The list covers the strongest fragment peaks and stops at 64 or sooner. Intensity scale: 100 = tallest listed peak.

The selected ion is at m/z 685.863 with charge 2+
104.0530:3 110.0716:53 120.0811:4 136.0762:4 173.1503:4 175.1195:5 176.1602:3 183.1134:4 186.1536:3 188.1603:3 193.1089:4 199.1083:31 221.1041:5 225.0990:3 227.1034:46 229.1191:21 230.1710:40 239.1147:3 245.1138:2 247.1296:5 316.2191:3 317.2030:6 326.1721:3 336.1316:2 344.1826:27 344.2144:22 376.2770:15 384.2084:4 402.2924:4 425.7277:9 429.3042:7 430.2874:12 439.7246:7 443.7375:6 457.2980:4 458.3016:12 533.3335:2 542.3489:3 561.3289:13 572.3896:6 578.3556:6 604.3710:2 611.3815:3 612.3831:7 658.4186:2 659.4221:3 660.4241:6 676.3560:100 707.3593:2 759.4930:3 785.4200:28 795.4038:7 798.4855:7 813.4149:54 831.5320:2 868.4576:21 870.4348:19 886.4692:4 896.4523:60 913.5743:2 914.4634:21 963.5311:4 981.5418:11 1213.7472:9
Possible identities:
* (tmt)-SLMDHTIPEV [near certain]
Modified residues: a TMT 6/10/11-plex tag on the N-terminus | Molecular formula: C57[13C]4H100N13[15N]O19S | Calculated monoisotopic mass: 1369.7114 Da | Matched intensity: 69% | Order not fixed by the main ion series: E9-V10
What each peak is:
- 104.0530: Imm-M
- 110.0716: Imm-H
- 199.1083: int. PE-CO
- 221.1041: int. HT-H2O
- 227.1034: int. PE
- 229.1191: y(2)-H2O
- 230.1710: intact tag
- 239.1147: int. HT
- 247.1296: y(2)
- 317.2030: b(1)
- 326.1721: y(3)-H2O
- 344.1826: y(3)
- 402.2924: a(2)
- 430.2874: b(2)
- 533.3335: a(3)
- 561.3289: b(3)
- 676.3560: b(4)
- 785.4200: a(5)
- 795.4038: b(5)-H2O
- 813.4149: b(5)
- 886.4692: a(6)
- 896.4523: b(6)-H2O
- 914.4634: b(6)

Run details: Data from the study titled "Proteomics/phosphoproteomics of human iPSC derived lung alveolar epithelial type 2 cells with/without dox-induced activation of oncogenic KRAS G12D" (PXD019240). The sample was obtained from Homo sapiens. Conditions of this sample: strain: iPSC line with NKX2-1 GFP and SFTPC tdTomato reporters; material: iPSC-derived alveolar epithelial type 2 cells; genotype: doxycycline-inducible KRAS G12D in AAVS1; extract: whole proteome; tmt mix: doxycycline vs vehicle. Enzymatic digestion was performed using trypsin. The spectra were recorded on Q Exactive HF-X. Fragment peaks have been charge-reduced to 1+ wherever their charge could be determined.